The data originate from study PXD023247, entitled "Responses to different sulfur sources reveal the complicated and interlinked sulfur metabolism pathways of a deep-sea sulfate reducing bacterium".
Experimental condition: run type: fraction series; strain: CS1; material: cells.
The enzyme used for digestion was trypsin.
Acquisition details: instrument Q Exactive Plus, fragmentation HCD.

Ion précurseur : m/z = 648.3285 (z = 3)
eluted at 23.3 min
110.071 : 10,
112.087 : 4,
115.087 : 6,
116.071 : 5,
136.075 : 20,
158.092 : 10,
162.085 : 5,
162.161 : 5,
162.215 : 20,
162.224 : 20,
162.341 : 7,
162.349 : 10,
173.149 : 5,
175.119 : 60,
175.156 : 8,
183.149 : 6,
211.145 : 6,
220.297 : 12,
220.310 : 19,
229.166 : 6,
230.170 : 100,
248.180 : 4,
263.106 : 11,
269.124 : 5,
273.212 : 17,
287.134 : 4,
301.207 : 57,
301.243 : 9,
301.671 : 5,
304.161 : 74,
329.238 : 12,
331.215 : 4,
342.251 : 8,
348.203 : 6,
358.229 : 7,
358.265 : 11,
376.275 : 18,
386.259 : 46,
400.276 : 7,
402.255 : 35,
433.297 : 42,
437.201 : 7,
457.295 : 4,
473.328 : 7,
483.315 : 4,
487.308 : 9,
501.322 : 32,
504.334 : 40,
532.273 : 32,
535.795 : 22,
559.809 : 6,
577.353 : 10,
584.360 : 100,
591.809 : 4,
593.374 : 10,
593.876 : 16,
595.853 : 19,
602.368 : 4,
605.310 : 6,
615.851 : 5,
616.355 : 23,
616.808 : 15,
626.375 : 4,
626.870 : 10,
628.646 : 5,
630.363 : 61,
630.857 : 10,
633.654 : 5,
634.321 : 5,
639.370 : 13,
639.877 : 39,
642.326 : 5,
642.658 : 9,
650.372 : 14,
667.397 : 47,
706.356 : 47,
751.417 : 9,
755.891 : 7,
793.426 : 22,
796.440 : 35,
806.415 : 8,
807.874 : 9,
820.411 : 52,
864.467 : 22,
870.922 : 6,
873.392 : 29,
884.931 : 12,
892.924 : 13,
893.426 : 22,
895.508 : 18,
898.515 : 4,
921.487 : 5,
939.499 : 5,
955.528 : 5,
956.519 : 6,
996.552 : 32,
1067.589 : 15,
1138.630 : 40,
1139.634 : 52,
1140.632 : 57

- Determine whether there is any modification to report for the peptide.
  Yes, it is modified: a TMT 6/10/11-plex tag on the N-terminus.

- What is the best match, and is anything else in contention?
  (+229.16)-VSAYTYRPEDVEER (confidence 0.99)

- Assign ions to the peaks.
  175.12	y1
304.16	y2
532.27	y4
873.39	y7
437.20	y7²⁺
807.87	y13²⁺
329.24	b1
487.31	b3
650.37	b4
751.42	b5
535.80	b7²⁺
706.36	b10²⁺
755.89	b11²⁺
820.41	b12²⁺
884.93	b13²⁺
158.09	y1-NH3
287.13	y2-NH3
301.24	a1
642.33	precursor-H2O³⁺
642.66	precursor-NH3³⁺
112.09	Imm-R-NH3
136.08	Imm-Y
230.17	intact tag
Probable second peptide in the scan: (+229.16)-ATVEYAGK(+229.16), charge 2, m/z 648.88; its peaks: y1 376.28, b2 402.26, y2 433.30, b3 501.32, y3 504.33, b4 630.36, y4 667.40, b5 793.43, y5 796.44, b6 864.47, y6 895.51, b7 921.49, y7 996.55